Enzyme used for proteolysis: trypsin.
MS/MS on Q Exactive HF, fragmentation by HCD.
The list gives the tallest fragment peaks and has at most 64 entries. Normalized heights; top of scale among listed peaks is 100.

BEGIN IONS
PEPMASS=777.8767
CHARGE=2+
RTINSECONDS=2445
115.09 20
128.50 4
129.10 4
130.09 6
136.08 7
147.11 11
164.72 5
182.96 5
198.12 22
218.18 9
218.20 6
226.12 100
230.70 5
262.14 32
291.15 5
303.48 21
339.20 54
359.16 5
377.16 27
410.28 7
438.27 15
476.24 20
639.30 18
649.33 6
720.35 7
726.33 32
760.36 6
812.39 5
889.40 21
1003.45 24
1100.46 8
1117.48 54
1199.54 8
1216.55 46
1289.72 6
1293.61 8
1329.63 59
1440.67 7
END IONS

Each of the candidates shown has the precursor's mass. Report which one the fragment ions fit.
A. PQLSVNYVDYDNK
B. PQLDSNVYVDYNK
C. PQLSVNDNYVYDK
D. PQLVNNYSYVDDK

D; PQLVNNYSYVDDK. Count the b and y ions that match: 5 for A, 5 for B, 7 for C and 15 for D.

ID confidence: near certain
Fragment ions: b2 at 226.12, y11 at 1329.63, b3 at 339.20, y9 at 1117.48, y10 at 1216.55, y6 at 726.33, y2 at 262.14, y3 at 377.16, y8 at 1003.45, a2 at 198.12, y7 at 889.40, y4 at 476.24, y5 at 639.30, b4 at 438.27, y1 at 147.11, y9-NH3 at 1100.46, b11 at 1293.61, y10-NH3 at 1199.54, y12-H2O++ at 720.35, immonium Y at 136.08, a4 at 410.28, y12-NH3 at 1440.67, b6-NH3 at 649.33, y1-NH3 at 130.09, b7-NH3 at 812.39, y3-H2O at 359.16, y1-H2O at 129.10